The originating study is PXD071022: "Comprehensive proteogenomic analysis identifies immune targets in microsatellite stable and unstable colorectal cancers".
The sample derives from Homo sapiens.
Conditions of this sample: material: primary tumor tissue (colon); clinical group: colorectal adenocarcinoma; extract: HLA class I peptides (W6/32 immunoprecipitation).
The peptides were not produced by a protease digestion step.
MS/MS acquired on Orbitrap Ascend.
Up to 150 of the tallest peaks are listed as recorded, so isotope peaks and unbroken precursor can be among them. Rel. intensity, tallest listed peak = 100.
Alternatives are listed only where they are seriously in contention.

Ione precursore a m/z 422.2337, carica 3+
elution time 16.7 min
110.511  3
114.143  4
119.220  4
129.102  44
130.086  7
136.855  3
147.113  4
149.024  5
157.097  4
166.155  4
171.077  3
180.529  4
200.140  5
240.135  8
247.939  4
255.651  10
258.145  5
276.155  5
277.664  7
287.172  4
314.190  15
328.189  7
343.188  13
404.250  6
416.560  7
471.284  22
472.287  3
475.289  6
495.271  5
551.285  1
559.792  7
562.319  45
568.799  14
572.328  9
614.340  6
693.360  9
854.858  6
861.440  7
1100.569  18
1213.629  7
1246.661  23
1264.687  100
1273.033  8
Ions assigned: [(147.113, "y1"), (276.155, "y2"), (404.250, "y3"), (475.289, "y4"), (562.319, "y5"), (693.360, "y6"), (343.188, "b2"), (471.284, "b3"), (572.328, "b4"), (861.440, "b7"), (495.271, "b8++"), (559.792, "b9++"), (129.102, "y1-H2O"), (130.086, "y1-NH3"), (258.145, "y2-H2O"), (277.664, "b4-H2O++"), (1100.569, "b9-H2O"), (551.285, "b9-NH3++"), (416.560, "precursor-NH3+++"), (1264.687, "precursor"), (287.172, "SAK internal"), (472.287, "b3 13C")]
Rank 1: RWKTMSAKEK
Certainty: near certain, 99%
Modified residues: none
Mass error: +2.8 ppm
Share of listed intensity explained: 70%
Bonds covered: 8 of 9
Order not fixed by the main ion series: R1-W2